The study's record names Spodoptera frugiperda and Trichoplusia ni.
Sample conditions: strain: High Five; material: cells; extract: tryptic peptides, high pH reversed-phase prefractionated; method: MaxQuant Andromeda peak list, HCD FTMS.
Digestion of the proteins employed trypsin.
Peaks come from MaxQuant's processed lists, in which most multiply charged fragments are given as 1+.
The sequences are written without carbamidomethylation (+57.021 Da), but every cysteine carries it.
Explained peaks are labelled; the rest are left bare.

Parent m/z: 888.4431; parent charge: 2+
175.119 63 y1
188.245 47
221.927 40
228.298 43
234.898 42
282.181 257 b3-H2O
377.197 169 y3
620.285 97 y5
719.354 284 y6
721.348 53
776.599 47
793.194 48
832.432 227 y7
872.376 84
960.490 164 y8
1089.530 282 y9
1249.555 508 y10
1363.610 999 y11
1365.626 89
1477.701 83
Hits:
* VSLINCEQLVQDAMR: almost certain
PTMs: only the fixed ones
Elemental formula: C73H126N22O25S2
Theoretical neutral mass: 1774.8706 Da
Precursor mass error: +0.6 ppm
Bond coverage: 9 of 14
Order not shown by the fragments: V1-I4, Q11-D12, A13-M14